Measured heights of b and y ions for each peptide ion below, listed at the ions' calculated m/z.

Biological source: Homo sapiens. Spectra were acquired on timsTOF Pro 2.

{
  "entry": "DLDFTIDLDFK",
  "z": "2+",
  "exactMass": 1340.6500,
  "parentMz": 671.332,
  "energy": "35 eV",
  "peaks": [[229.1183,40,"b2"],[294.1812,62,"y2"],[344.1452,100,"b3"],[409.2082,67,"y3"],[491.2137,73,"b4"],[522.2922,61,"y4"],[592.2613,20,"b5"],[637.3192,11,"y5"],[705.3454,16,"b6"],[750.4033,33,"y6"],[851.4509,34,"y7"],[998.5193,37,"y8"],[1048.4833,26,"b9"],[1113.5463,39,"y9"]]
}

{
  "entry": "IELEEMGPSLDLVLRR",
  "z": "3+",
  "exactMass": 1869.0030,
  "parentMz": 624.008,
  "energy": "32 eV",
  "peaks": [[243.1339,47,"b2"],[386.2454,51,"y6^2"],[534.8298,60,"y9^2"],[543.3726,43,"y4"],[563.3406,57,"y10^2"],[628.8608,100,"y11^2"],[656.4566,41,"y5"],[693.3821,56,"y12^2"],[757.9034,50,"y13^2"],[814.4454,69,"y14^2"],[848.4529,8,"b15^2"],[878.9667,8,"y15^2"],[971.5997,61,"y8"],[1125.6738,19,"y10"]]
}

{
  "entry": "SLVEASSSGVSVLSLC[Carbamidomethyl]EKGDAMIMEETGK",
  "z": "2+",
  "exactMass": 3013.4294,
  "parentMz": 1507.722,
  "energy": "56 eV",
  "peaks": [[563.2672,96,"y5"],[694.3076,67,"y6"],[917.4575,24,"b10"],[1009.4693,22,"y9"],[1598.6859,100,"y14"]]
}

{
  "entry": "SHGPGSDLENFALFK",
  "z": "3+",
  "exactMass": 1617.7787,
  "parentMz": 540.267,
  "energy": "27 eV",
  "peaks": [[294.1812,50,"y2"],[319.6301,62,"b7^2"],[376.1721,48,"b8^2"],[407.2653,60,"y3"],[440.6934,100,"b9^2"],[478.3024,13,"y4"],[491.2738,14,"y8^2"],[523.2260,38,"b6"],[625.3708,24,"y5"],[638.2529,31,"b7"],[739.4138,49,"y6"],[751.3369,63,"b8"],[868.4564,62,"y7"],[880.3795,12,"b9"],[1212.5280,16,"b12"]]
}

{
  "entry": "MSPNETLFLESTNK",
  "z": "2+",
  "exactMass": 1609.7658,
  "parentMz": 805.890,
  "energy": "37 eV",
  "peaks": [[362.2034,30,"y3"],[449.2354,49,"y4"],[559.2181,67,"b5"],[578.2780,77,"y5"],[660.2657,38,"b6"],[691.3621,100,"y6"],[773.3498,12,"b7"],[838.4305,67,"y7"],[951.5146,30,"y8"],[1052.5623,54,"y9"],[1162.5449,69,"b10"],[1181.6049,26,"y10"],[1295.6478,51,"y11"],[1392.7006,56,"y12"]]
}

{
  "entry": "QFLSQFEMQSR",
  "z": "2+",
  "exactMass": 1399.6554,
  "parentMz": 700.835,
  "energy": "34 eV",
  "peaks": [[276.1343,63,"b2"],[389.2183,23,"b3"],[390.2096,45,"y3"],[476.2504,46,"b4"],[521.2501,100,"y4"],[650.2927,70,"y5"],[797.3610,35,"y6"],[880.4199,11,"b7"],[925.4196,11,"y7"],[1011.4604,13,"b8"],[1012.4517,39,"y8"],[1125.5358,40,"y9"]]
}

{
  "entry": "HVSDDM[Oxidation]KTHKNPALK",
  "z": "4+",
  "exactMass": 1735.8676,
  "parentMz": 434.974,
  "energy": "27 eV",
  "peaks": [[237.1346,56,"b2"],[335.7159,27,"y6^2"],[428.2867,27,"y4"],[439.1936,41,"b4"],[454.7693,31,"y8^2"],[542.3297,34,"y5"],[554.2205,45,"b5"],[649.8479,100,"y11^2"],[807.4835,27,"y7"]]
}

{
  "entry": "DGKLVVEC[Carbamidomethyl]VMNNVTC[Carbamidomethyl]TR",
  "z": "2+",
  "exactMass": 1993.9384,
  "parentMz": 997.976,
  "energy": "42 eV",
  "peaks": [[301.1506,32,"b3"],[414.2347,57,"b4"],[436.1973,12,"y3"],[513.3031,96,"b5"],[537.2449,84,"y4"],[612.3715,59,"b6"],[741.4141,83,"b7"],[750.3563,100,"y6"],[864.3992,28,"y7"],[901.4448,25,"b8"],[995.4397,63,"y8"],[1000.5132,28,"b9"],[1094.5082,68,"y9"],[1131.5537,15,"b10"],[1254.5388,12,"y10"],[1383.5814,26,"y11"],[1482.6498,14,"y12"],[1581.7181,12,"y13"],[1694.8022,31,"y14"]]
}

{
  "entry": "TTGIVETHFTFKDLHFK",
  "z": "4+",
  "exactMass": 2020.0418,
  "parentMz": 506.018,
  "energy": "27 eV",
  "peaks": [[294.1812,57,"y2"],[394.2267,17,"y6^2"],[431.2401,100,"y3"],[544.2745,60,"b10^2"],[544.3242,28,"y4"],[591.8190,12,"y9^2"],[659.3511,50,"y5"],[660.3484,64,"y10^2"],[710.8723,29,"y11^2"],[739.3698,11,"b13^2"],[787.4461,45,"y6"],[824.9277,48,"y13^2"],[1035.5621,52,"y8"],[1182.6306,12,"y9"]]
}

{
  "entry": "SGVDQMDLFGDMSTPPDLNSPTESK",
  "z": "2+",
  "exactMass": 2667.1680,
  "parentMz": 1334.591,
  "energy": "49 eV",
  "peaks": [[762.3628,44,"y7"],[993.4346,48,"b9"],[1050.4561,37,"b10"],[1165.4830,41,"b11"],[1184.5793,89,"y11"],[1296.5236,41,"b12"],[1484.6031,100,"b14"]]
}

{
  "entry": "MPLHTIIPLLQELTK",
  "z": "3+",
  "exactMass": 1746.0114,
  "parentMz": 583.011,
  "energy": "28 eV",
  "peaks": [[342.1846,24,"b3"],[361.2445,66,"y3"],[403.7333,24,"b7^2"],[422.7606,47,"y7^2"],[452.2597,35,"b8^2"],[471.2870,50,"y8^2"],[490.2871,57,"y4"],[527.8290,67,"y9^2"],[580.2912,38,"b5"],[618.3457,49,"y5"],[693.3752,100,"b6"],[703.4243,23,"y12^2"],[731.4298,52,"y6"],[806.4593,20,"b7"],[808.4927,10,"y14^2"],[844.5139,38,"y7"],[941.5666,32,"y8"],[1016.5961,10,"b9"],[1129.6802,60,"b10"]]
}

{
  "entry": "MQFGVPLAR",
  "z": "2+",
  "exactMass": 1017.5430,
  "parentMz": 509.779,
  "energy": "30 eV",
  "peaks": [[260.1064,31,"b2"],[359.2401,5,"y3"],[456.2929,100,"y4"],[555.3613,11,"y5"],[612.3828,45,"y6"],[759.4512,57,"y7"]]
}

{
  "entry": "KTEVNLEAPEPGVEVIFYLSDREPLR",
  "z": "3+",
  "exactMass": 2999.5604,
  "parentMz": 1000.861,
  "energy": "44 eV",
  "peaks": [[335.7034,100,"y5^2"],[572.3038,61,"b5"],[670.3995,97,"y5"],[685.3879,58,"b6"],[747.3777,61,"b14^2"],[814.4305,33,"b7"],[868.4725,14,"y14^2"],[872.4584,19,"y7"],[885.4677,74,"b8"],[926.9882,64,"b17^2"],[945.5096,85,"y16^2"],[1058.5573,62,"y18^2"],[1094.0758,54,"y19^2"],[1158.5972,55,"y20^2"],[1215.1392,29,"y21^2"],[1272.1606,36,"y22^2"],[1295.6743,14,"y10"],[1321.6948,14,"y23^2"],[1386.2162,90,"y24^2"],[1436.7400,71,"y25^2"]]
}